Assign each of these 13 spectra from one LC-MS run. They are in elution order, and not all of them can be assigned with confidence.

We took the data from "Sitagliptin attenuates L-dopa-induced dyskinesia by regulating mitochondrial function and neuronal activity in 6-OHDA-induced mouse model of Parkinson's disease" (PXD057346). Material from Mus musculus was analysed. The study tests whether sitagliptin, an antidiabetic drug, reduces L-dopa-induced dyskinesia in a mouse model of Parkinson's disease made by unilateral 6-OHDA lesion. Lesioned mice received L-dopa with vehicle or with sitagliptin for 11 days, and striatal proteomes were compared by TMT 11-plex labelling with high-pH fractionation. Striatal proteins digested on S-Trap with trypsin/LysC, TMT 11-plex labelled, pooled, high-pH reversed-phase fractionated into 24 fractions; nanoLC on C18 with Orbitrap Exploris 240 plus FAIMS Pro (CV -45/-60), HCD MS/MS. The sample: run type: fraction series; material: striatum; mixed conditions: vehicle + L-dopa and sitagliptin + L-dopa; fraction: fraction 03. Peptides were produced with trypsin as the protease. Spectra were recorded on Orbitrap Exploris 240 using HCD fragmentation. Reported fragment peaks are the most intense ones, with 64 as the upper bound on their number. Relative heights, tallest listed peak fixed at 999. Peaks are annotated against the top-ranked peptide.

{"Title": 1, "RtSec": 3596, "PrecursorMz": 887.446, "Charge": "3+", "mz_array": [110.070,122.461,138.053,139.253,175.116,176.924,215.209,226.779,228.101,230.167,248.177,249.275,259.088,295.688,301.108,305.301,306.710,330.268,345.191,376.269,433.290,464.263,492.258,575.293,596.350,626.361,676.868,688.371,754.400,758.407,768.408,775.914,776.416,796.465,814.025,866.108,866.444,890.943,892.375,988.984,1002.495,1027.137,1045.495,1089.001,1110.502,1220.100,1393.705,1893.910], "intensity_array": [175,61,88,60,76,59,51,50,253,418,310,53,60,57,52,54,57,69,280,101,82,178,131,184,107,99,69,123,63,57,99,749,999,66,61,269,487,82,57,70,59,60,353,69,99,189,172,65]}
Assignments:
mz,ion
376.27,y1 +K(tmt)
433.29,y2 +G
596.35,y3 +Y
796.47,y5 +SI
676.87,y12++
775.91,y14++ +PT
345.19,b1 +(tmt)-D
492.26,b2 +F
1002.50,y19-NH3++
575.29,b3-CH4SO
688.37,b4-CH4SO
1045.50,b8-CH4SO
464.26,a2
230.17,tag ion
776.42,y14++ isotope
Putative peptide: (tmt)-DFM(ox)IQGGDPTGTGRGGASIYGK(tmt) via the M+1 peak (prob. 90%)
PTMs: a TMT 6/10/11-plex tag on the N-terminus, oxidation on M3 and a TMT 6/10/11-plex tag on K22 | Theoretical neutral mass: 2658.3477 Da | Source protein: Peptidyl-prolyl cis-trans isomerase-like 1 (Ppil1, Q9D0W5) | Species: Mus musculus | Neutral mass: 2659.316 Da (M+1 peak)

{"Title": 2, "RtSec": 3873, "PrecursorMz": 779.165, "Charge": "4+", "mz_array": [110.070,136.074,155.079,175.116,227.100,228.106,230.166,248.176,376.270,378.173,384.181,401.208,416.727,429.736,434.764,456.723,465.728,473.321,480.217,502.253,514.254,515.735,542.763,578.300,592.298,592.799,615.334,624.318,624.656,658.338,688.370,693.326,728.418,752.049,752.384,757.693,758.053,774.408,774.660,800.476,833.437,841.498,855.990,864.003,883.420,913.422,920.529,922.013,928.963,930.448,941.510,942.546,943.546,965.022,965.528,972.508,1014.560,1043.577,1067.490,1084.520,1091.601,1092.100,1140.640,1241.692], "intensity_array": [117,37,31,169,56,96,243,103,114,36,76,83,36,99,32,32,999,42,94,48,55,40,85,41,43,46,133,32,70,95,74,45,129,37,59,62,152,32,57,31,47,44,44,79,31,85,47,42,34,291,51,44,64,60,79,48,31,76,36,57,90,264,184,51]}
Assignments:
mz,ion
175.12,y1 +R
401.21,y3 +PE
502.25,y4 +T
615.33,y5 +L
728.42,y6 +L
841.50,y7 +I
942.55,y8 +T
1140.64,y10 +PT
1241.69,y11 +T
864.00,y13++ +QK(tmt)
965.02,y15++ +SN(deam)
1014.56,y16++ +V
1091.60,y18++ +PG
930.45,b6
465.73,b6++
514.25,b7++ +P
1084.52,b8 +G
542.76,b8++
592.30,b9++ +V
693.33,b11++ +SN(deam)
624.32,b13+++ +QK(tmt)
384.18,y3-NH3
913.42,b6-NH3
456.72,b6-H2O++
1067.49,b8-NH3
774.41,prec-NH3++++
155.08,int(PG)
227.10,int(PE)
688.37,int(SN(deam)QK(tmt))
230.17,tag ion
592.80,b9++ isotope
624.66,b13+++ isotope
774.66,prec-NH3++++ isotope
943.55,y8 isotope
965.53,y15++ isotope
1092.10,y18++ isotope
Putative peptide: (tmt)-RWEGGDPGVSN(deam)QK(tmt)TPTTILLTPER via the M+2 peak (prob. 90%)
PTMs: a TMT 6/10/11-plex tag on the N-terminus, deamidation on N11 and a TMT 6/10/11-plex tag on K13 | Theoretical neutral mass: 3110.6766 Da | Source protein: Heat shock 70 kDa protein 12A (Hspa12a, Q8K0U4) | Species: Mus musculus | Neutral mass: 3112.631 Da (M+2 peak)

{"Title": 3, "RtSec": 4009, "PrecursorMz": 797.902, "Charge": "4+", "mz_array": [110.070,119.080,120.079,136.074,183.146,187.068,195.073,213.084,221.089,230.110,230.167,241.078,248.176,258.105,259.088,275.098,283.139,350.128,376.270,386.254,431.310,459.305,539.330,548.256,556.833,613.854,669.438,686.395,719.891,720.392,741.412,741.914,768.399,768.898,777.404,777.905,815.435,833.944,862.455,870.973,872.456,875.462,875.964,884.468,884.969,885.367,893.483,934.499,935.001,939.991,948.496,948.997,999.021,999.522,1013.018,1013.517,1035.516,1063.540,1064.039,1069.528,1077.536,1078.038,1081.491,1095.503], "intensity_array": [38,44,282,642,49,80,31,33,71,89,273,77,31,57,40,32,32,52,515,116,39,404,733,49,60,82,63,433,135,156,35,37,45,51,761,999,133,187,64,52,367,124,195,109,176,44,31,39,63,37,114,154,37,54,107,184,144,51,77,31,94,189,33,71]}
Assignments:
mz,ion
376.27,y1 +K(tmt)
539.33,y2 +Y
686.40,y3 +F
815.44,y4 +E
872.46,y5 +G
1035.52,y6 +Y
459.31,b2 +TK(tmt)
669.44,b4 +PI
556.83,b7++ +WTR
613.85,b8++ +N
719.89,b10++ +PD
777.40,b11++ +D
833.94,b12++ +I
884.47,b13++ +T
948.50,b14++ +Q
1013.02,b15++ +E
1077.54,b16++ +E
768.40,b11-H2O++
768.90,b11-NH3++
875.46,b13-H2O++
939.99,b14-NH3++
431.31,a2
187.07,int(GE)
213.08,int(PD)
221.09,int(YG)
230.11,int(TQ)
241.08,int(EE-H2O)
258.11,int(QE)
259.09,int(EE)
350.13,int(EYG)
120.08,Imm-F
136.07,Imm-Y
230.17,tag ion
720.39,b10++ isotope
777.91,b11++ isotope
875.96,b13-H2O++ isotope
884.97,b13++ isotope
949.00,b14++ isotope
1013.52,b15++ isotope
1078.04,b16++ isotope
Putative peptide: TK(tmt)PIWTRNPDDITQEEYGEFYK(tmt) (prob. 99%)
PTMs: a TMT 6/10/11-plex tag on K2 and a TMT 6/10/11-plex tag on K22 | Theoretical neutral mass: 3187.6232 Da | Source protein: Heat shock protein HSP 90-beta (Hsp90ab1, P11499) | Species: Mus musculus | Neutral mass: 3187.579 Da

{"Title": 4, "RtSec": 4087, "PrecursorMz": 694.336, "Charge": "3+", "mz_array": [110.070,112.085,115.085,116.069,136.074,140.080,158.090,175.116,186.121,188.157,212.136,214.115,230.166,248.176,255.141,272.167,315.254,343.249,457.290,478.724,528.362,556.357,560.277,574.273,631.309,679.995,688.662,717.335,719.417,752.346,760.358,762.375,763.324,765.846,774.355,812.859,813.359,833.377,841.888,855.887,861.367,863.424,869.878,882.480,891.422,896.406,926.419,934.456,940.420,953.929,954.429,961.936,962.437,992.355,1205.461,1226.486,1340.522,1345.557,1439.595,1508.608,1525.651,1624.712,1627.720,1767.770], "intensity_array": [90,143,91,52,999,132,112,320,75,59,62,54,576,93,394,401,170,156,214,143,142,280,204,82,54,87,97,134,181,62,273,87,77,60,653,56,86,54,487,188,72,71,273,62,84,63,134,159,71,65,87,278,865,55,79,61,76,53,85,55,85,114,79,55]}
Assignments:
mz,ion
175.12,y1 +R
272.17,y2 +P
186.12,y3++ +V
762.38,y7
863.42,y8 +T
934.46,y9 +A
1525.65,y13
763.32,y13++
1624.71,y14 +V
812.86,y14++
869.88,y15++ +N
343.25,b1 +(tmt)-I
457.29,b2 +N
556.36,b3 +V
719.42,b4 +Y
882.48,b5 +Y
158.09,y1-NH3
255.14,y2-NH3
631.31,y5-NH3
1345.56,y12-NH3
1508.61,y13-NH3
861.37,y15-NH3++
315.25,a1
528.36,a3
688.66,prec-NH3+++
214.12,int(NV)
112.09,Imm-R-NH3
136.07,Imm-Y
230.17,tag ion
813.36,y14++ isotope
Putative peptide: (tmt)-INVYYNEATGGNYVPR and a sodium ion in place of a proton (+21.982 Da), position not fixed by the fragments (prob. 90%)
Source protein: Tubulin beta-4A chain (Tubb4a, Q9D6F9) | Species: Mus musculus | Neutral mass: 2079.986 Da

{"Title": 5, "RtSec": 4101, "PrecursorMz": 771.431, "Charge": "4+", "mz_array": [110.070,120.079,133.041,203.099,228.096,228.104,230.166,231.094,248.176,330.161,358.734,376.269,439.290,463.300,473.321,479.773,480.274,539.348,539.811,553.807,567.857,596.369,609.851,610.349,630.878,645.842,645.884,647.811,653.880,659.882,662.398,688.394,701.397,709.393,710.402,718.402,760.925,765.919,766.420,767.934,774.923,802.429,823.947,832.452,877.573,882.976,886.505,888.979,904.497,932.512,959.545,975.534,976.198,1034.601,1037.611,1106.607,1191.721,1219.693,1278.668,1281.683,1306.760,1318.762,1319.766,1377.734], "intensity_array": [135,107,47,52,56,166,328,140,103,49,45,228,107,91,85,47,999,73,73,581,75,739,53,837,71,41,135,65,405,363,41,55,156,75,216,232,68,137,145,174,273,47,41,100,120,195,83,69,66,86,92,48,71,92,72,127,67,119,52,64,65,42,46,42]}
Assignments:
mz,ion
376.27,y1 +K(tmt)
877.57,y4 +GSK(tmt)
439.29,y4++
539.35,y6++ +SL
567.86,y7++ +G
1191.72,y8 +G
596.37,y8++
1306.76,y9 +N(deam)
653.88,y9++
718.40,y10++ +E
767.93,y11++ +V
832.45,y12++ +E
882.98,y13++ +T
932.51,y14++ +V
358.73,b2++ +(tmt)-EK(tmt)
959.55,b5 +GAD
480.27,b5++
1106.61,b6 +F
553.81,b6++
1219.69,b7 +L
610.35,b7++
1318.76,b8 +V
659.88,b8++
710.40,b9++ +T
774.92,b10++ +E
888.98,b12++ +VE
709.39,y10-H2O++
823.95,y12-NH3++
701.40,b9-H2O++
765.92,b10-H2O++
766.42,b10-NH3++
203.10,int(TE-CO)
231.09,int(TE)
330.16,int(VTE)
120.08,Imm-F
230.17,tag ion
1319.77,b8 isotope
Putative peptide: (tmt)-EK(tmt)GADFLVTEVEN(deam)GGSLGSK(tmt)K(tmt) (prob. 99%)
PTMs: a TMT 6/10/11-plex tag on the N-terminus, a TMT 6/10/11-plex tag on K2, deamidation on N13, a TMT 6/10/11-plex tag on K20 and a TMT 6/10/11-plex tag on K21 | Theoretical neutral mass: 3081.7369 Da | Source protein: Pyruvate kinase PKM (Pkm, P52480) | Species: Mus musculus | Neutral mass: 3081.695 Da

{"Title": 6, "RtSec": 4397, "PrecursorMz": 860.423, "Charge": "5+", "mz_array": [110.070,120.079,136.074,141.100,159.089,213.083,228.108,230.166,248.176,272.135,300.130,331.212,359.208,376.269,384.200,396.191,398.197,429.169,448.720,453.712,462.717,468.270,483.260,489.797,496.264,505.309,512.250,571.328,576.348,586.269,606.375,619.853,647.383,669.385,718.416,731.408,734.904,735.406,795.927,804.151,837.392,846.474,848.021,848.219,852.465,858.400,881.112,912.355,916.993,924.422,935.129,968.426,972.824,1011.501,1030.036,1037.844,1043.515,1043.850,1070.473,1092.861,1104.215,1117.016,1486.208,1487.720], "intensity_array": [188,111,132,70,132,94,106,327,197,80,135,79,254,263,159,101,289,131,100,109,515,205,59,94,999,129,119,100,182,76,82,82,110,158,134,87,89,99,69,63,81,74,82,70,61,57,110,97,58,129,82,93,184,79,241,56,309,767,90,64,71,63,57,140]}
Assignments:
mz,ion
376.27,y1 +K(tmt)
505.31,y2 +E
576.35,y3 +A
647.38,y4 +A
718.42,y5 +A
846.47,y6 +Q
731.41,y9++ +K(tmt)EE
795.93,y10++ +E
852.47,y11++ +I
916.99,y12++ +E
1030.04,y14++ +PE
935.13,y19+++
972.82,y20+++ +L
1043.52,y22+++ +PD
359.21,b1 +(tmt)-E
496.26,b2 +H
398.20,b4++ +PW(ox)
924.42,b5 +E
462.72,b5++
512.25,b6++ +V
453.71,b5-H2O++
331.21,a1
468.27,a2
213.08,int(PD)
272.14,int(PW(ox)-CO)
300.13,int(PW(ox))
429.17,int(PW(ox)E)
110.07,Imm-H
120.08,Imm-F
136.07,Imm-Y
159.09,Imm-W
230.17,tag ion
1043.85,y22+++ isotope
Putative peptide: (tmt)-EHPW(ox)EVM(ox)PDLYFYRDPEEIEK(tmt)EEQAAAEK(tmt) (prob. 35%)
Neutral mass: 4297.079 Da

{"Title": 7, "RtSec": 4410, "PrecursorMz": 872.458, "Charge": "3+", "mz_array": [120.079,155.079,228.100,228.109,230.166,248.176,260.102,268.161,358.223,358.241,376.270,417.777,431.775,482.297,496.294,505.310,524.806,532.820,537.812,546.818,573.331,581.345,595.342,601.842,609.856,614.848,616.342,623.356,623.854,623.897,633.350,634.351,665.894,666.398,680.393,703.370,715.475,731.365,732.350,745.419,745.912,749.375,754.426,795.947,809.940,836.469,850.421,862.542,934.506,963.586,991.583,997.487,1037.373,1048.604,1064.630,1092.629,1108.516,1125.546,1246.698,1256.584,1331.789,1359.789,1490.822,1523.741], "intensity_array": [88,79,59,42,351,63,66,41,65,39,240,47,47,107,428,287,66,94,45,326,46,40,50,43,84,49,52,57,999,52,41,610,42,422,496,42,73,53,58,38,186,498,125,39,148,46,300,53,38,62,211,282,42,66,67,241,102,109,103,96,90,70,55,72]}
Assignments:
mz,ion
376.27,y1 +K(tmt)
505.31,y2 +E
634.35,y3 +E
749.38,y4 +N(deam)
850.42,y5 +T
997.49,y6 +F
1125.55,y7 +Q
1256.58,y8 +M
1523.74,y11 +PGI
358.22,b1 +(tmt)-Q
715.48,b2 +K(tmt)
358.24,b2++
862.54,b3 +F
431.78,b3++
991.58,b4 +E
496.29,b4++
1092.63,b5 +T
546.82,b5++
595.34,b6++ +P
1246.70,b7 +G
623.85,b7++
1359.79,b8 +I
680.39,b8++
1490.82,b9 +M
745.91,b9++
809.94,b10++ +Q
616.34,y3-H2O
731.37,y4-H2O
732.35,y4-NH3
1108.52,y7-NH3
537.81,b5-H2O++
614.85,b7-H2O++
963.59,a4
1064.63,a5
1331.79,a8
155.08,int(PG)
260.10,int(MQ)
268.16,int(PGI)
120.08,Imm-F
230.17,tag ion
Putative peptide: (tmt)-QK(tmt)FETPGIMQFTN(deam)EEK(tmt) (prob. 99%)
PTMs: a TMT 6/10/11-plex tag on the N-terminus, a TMT 6/10/11-plex tag on K2, deamidation on N13 and a TMT 6/10/11-plex tag on K16 | Theoretical neutral mass: 2614.3921 Da | Source protein: 2-oxoglutarate dehydrogenase complex component E1 (Ogdh, Q60597) | Species: Mus musculus | Neutral mass: 2614.352 Da

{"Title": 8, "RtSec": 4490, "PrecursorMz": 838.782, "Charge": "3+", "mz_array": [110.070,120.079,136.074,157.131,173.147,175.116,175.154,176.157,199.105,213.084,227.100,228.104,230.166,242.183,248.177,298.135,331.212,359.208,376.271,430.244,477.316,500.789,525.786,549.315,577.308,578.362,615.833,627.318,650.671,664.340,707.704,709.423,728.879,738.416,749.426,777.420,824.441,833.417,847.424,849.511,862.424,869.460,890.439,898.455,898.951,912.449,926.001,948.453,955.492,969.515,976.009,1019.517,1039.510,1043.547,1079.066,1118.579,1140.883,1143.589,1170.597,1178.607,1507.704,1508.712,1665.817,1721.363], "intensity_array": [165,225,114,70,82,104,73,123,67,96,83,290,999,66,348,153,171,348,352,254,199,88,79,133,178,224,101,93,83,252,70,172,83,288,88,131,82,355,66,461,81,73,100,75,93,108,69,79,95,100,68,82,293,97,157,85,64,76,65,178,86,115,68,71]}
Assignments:
mz,ion
376.27,y1 +K(tmt)
477.32,y2 +T
578.36,y3 +T
849.51,y6 +GTI
1118.58,y9 +D(-h2o)GD
738.42,y10++ +K(tmt)
869.46,y12++ +FD
926.00,y13++ +L
969.52,y14++ +S
359.21,b1 +(tmt)-E
430.24,b2 +A
577.31,b3 +F
664.34,b4 +S
777.42,b5 +L
1039.51,b7 +FD
1665.82,b11
833.42,b11++
912.45,b13++ +GT
1019.52,b15++ +IT
331.21,a1
549.32,a3
749.43,a5
627.32,int(DK(tmt)D(-h2o)G)
120.08,Imm-F
230.17,tag ion
Putative peptide: (tmt)-EAFSLFDK(tmt)D(-h2o)GDGTITTK(tmt) (prob. 45%); alternatively (tmt)-EAFSLFDK(tmt)DGD(-h2o)GTITTK(tmt) (prob. 45%)
Neutral mass: 2513.324 Da

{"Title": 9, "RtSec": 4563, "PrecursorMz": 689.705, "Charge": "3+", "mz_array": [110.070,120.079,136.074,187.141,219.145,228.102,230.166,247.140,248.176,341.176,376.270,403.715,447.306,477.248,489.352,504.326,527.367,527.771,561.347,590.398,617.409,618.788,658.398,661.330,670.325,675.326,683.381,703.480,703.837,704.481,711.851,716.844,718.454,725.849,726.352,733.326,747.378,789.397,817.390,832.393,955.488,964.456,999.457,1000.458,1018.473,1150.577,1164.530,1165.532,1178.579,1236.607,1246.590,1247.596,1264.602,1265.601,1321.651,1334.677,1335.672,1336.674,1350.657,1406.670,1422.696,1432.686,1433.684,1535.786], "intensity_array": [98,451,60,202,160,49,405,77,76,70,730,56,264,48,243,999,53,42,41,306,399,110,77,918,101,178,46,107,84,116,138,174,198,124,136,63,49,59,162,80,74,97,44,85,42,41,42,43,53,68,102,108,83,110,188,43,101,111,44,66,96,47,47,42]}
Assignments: -
Putative peptide: no confident match
Neutral mass: 2066.093 Da

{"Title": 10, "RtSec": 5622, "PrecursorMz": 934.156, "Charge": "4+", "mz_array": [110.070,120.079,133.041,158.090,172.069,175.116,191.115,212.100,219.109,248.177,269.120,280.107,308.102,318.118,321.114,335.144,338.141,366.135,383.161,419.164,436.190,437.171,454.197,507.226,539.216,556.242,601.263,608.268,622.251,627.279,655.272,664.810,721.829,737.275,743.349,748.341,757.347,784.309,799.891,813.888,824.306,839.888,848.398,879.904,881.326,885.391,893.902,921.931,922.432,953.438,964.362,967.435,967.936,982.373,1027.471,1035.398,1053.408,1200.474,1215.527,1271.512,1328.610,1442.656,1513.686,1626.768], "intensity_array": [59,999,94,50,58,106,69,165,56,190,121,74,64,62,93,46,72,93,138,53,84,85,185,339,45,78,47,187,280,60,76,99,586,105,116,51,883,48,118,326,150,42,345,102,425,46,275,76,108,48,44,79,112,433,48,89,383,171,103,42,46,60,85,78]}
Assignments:
mz,ion
175.12,y1 +R
335.14,y2 +C(cam)
436.19,y3 +T
507.23,y4 +A
622.25,y5 +D
737.28,y6 +D
824.31,y7 +S
881.33,y8 +G
982.37,y9 +T
1053.41,y10 +A
1200.47,y11 +F
1271.51,y12 +A
1215.53,b9
608.27,b9++
1328.61,b10 +I
664.81,b10++
1442.66,b11 +N
721.83,b11++
1513.69,b12 +A
757.35,b12++
1626.77,b13 +I
813.89,b13++
893.90,b14++ +C(cam)
967.44,b15++ +F
158.09,y1-NH3
318.12,y2-NH3
419.16,y3-NH3
964.36,y9-H2O
1035.40,y10-H2O
748.34,b12-H2O++
885.39,b14-NH3++
172.07,int(NG)
191.12,int(AF-CO)
212.10,int(PN)
219.11,int(AF)
269.12,int(PNG)
280.11,int(C(cam)F-CO)
308.10,int(C(cam)F)
383.16,int(PNGN)
454.20,int(PNGNA)
601.26,int(PNGNAF)
110.07,Imm-H
120.08,Imm-F
133.04,Imm-C(cam)
967.94,b15++ isotope
Putative peptide: (tmt)-Q(-nh3)TFTGHESDINAIC(cam)FFPNGNAFATGSDDATC(cam)R (prob. 65%)
Neutral mass: 3732.595 Da

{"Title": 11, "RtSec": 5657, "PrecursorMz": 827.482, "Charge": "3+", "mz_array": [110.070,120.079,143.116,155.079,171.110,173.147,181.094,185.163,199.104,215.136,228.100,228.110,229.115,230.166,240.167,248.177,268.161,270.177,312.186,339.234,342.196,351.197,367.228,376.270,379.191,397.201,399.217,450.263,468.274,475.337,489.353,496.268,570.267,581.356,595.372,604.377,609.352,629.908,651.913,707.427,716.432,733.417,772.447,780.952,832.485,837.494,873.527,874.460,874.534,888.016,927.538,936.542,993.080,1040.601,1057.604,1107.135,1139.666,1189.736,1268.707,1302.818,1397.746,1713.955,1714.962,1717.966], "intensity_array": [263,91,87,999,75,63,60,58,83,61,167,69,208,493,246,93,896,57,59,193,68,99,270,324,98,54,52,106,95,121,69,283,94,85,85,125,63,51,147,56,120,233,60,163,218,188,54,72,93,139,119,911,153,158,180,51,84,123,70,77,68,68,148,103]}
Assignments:
mz,ion
376.27,y1 +K(tmt)
475.34,y2 +V
604.38,y3 +E
733.42,y4 +E
832.49,y5 +V
1189.74,y6 +K(tmt)
595.37,y6++
1302.82,y7 +L
651.91,y7++
716.43,y8++ +E
780.95,y9++ +E
837.49,y10++ +L
888.02,y11++ +T
936.54,y12++ +P
993.08,y13++ +L
1057.60,y14++ +E
1107.14,y15++ +V
155.08,b2 +PG
268.16,b3 +I
367.23,b4 +V
496.27,b5 +E
609.35,b6 +L
707.43,y8-H2O++
772.45,y9-NH3++
927.54,y12-H2O++
240.17,a3
339.23,a4
468.27,a5
581.36,a6
143.12,int(GI-CO)
171.11,int(GI)
181.09,int(PT-H2O)
199.10,int(PT)
215.14,int(TL)
229.12,int(VE)
270.18,int(GIV)
312.19,int(LPT)
342.20,int(IVE)
399.22,int(GIVE)
570.27,int(PTLEE)
230.17,tag ion
Putative peptide: PGIVELPTLEELK(tmt)VEEVK(tmt) (prob. 99%)
PTMs: a TMT 6/10/11-plex tag on K13 and a TMT 6/10/11-plex tag on K18 | Theoretical neutral mass: 2479.4555 Da | Source protein: NADH dehydrogenase [ubiquinone] 1 alpha subcomplex subunit 8 (Ndufa8, Q9DCJ5) | Species: Mus musculus | Neutral mass: 2479.424 Da

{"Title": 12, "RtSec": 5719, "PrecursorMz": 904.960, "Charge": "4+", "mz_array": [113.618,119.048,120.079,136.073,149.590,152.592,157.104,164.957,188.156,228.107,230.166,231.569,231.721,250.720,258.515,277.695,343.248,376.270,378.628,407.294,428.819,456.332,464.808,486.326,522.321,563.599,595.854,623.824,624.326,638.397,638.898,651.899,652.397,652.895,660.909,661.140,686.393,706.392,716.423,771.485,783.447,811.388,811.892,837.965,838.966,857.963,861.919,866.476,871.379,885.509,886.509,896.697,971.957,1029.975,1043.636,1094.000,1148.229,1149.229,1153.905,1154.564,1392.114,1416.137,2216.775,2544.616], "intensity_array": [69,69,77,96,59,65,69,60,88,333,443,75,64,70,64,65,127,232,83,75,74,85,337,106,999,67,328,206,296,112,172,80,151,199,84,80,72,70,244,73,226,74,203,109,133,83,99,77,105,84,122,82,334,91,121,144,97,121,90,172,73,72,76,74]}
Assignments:
mz,ion
376.27,y1 +K(tmt)
686.39,y3 +FY
783.45,y4 +P
623.82,y7++ +RFC(cam)
811.39,y10++ +PYD
861.92,y11++ +T
971.96,y13++ +GY
343.25,b1 +(tmt)-L
456.33,b2 +I
407.29,b3++ +K(tmt)
464.81,b4++ +D
1043.64,b5 +D
522.32,b5++
595.85,b6++ +F
652.40,b7++ +L
716.42,b8++ +Q
837.97,b10++ +QN(deam)
866.48,b11++ +G
857.96,b11-NH3++
120.08,Imm-F
136.07,Imm-Y
230.17,tag ion
624.33,y7++ isotope
652.90,b7++ isotope
Putative peptide: (tmt)-LIK(tmt)DDFLQQN(deam)GYTPYDRFC(cam)PFYK(tmt) (prob. 85%)
PTMs: a TMT 6/10/11-plex tag on the N-terminus, a TMT 6/10/11-plex tag on K3, deamidation on N10, carbamidomethylation on C19 and a TMT 6/10/11-plex tag on K23 | Theoretical neutral mass: 3615.8681 Da | Source protein: V-type proton ATPase catalytic subunit A (Atp6v1a, P50516) | Species: Mus musculus | Neutral mass: 3615.811 Da

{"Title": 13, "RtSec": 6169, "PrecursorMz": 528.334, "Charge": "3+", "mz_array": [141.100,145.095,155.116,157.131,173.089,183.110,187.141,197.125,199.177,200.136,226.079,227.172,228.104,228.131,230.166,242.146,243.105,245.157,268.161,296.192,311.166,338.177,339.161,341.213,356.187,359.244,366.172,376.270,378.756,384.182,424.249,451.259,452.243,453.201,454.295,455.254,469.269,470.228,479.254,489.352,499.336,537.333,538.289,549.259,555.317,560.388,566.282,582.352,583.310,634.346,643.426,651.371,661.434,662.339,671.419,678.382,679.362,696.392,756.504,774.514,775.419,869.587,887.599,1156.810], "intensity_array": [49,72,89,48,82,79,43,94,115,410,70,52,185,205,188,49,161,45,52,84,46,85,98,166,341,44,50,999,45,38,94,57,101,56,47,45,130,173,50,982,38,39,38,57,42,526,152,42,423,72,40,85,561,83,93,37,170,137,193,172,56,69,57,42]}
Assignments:
mz,ion
376.27,y1 +K(tmt)
489.35,y2 +I
560.39,y3 +A
661.43,y4 +T
774.51,y5 +L
887.60,y6 +I
228.13,b2 +NL
356.19,b3 +Q
470.23,b4 +N
583.31,b5 +L
696.39,b6 +L
359.24,y1-NH3
643.43,y4-H2O
756.50,y5-H2O
378.76,y5-H2O++
869.59,y6-H2O
338.18,b3-H2O
339.16,b3-NH3
453.20,b4-NH3
566.28,b5-NH3
678.38,b6-H2O
679.36,b6-NH3
200.14,a2
555.32,a5
145.10,int(TA-CO)
173.09,int(TA)
199.18,int(LL-CO)
227.17,int(LL)
242.15,int(LQ)
243.11,int(QN)
341.21,int(NLL)
454.30,int(NLLI)
469.27,int(LQNL)
230.17,tag ion
Putative peptide: NLQNLLILTAIK(tmt) (prob. 99%)
PTMs: a TMT 6/10/11-plex tag on K12 | Theoretical neutral mass: 1582.0021 Da | Neutral mass: 1581.980 Da